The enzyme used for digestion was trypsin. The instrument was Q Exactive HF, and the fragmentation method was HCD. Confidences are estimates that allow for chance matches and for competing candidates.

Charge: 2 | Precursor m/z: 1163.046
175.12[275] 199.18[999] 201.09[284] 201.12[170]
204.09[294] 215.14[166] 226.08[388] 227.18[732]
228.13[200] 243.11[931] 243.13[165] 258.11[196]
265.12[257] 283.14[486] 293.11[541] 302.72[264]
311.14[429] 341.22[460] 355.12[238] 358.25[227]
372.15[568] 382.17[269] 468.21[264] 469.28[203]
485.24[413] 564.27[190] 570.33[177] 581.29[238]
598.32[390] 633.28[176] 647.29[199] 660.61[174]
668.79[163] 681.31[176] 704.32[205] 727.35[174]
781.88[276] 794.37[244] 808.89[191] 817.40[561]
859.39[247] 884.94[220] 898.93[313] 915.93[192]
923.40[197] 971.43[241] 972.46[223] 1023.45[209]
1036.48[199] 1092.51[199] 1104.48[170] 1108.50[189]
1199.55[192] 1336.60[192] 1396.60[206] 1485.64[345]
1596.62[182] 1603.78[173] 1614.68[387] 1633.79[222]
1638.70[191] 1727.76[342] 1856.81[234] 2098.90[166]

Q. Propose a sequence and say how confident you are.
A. LLNQELEFETHHAAYFYEA (very strong, 99%)

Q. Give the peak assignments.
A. 382.17: y(3); 971.43: y(8); 1485.64: y(12); 1614.68: y(13); 1727.76: y(14); 1856.81: y(15); 2098.90: y(17); 227.18: b(2); 341.22: b(3); 469.28: b(4); 598.32: b(5); 781.88: b(13)(2+); 1633.79: b(14); 817.40: b(14)(2+); 898.93: b(15)(2+); 972.46: b(16)(2+); 201.09: y(2)-18; 581.29: b(5)-17; 808.89: b(14)-17(2+); 199.18: a(2); 372.15: int(NQE); 485.24: int(LNQE)

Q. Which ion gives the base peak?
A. At m/z 199.18 the ion is a(2), which denotes the first 2 residues (LL), charge 1+, minus CO.